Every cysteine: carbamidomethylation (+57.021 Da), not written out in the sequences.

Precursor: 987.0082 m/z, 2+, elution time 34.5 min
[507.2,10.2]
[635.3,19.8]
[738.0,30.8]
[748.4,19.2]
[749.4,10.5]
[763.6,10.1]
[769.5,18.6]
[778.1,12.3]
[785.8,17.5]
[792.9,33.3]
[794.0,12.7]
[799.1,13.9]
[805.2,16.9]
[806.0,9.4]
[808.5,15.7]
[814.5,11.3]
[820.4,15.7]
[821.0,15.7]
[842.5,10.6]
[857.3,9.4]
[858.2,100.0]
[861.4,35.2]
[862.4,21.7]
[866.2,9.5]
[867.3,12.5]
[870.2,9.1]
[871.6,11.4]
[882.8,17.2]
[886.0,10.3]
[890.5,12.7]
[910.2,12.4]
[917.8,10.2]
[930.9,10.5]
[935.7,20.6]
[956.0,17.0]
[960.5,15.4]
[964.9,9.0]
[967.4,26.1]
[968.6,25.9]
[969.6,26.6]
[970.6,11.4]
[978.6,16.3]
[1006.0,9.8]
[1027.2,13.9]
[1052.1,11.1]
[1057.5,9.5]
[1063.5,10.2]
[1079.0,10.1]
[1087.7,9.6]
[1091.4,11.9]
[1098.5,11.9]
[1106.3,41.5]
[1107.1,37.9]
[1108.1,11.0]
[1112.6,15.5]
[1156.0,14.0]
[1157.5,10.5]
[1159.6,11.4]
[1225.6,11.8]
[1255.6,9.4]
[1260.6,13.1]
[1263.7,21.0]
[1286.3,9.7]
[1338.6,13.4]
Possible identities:
#1 LDELNQTGQILLQQM[+15.9949]GR 0.99
Error: -1.5 ppm; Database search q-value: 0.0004; Source protein: Utrophin (UTRN, A0A9L0R0C1); Organism: Equus caballus
Fragment assignments: [(507.2, "y_4"), (635.3, "y_5"), (748.4, "y_6"), (749.4, "y_6 isotope"), (808.5, "y_14^2+"), (814.5, "b_7"), (861.4, "y_7"), (862.4, "y_7 isotope"), (1112.6, "b_10"), (1159.6, "y_10"), (1225.6, "b_11"), (1260.6, "y_11"), (1338.6, "b_12")]

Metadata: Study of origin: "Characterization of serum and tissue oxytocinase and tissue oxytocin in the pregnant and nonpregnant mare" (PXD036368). The sample analysed here came from Equus caballus. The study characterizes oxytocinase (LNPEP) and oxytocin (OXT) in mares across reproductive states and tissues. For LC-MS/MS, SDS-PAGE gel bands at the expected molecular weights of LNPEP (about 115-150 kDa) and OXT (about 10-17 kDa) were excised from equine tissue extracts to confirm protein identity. Digested with trypsin. Mass spectrometer: Orbitrap Fusion. Fragment m/z values are accurate only to about 0.5.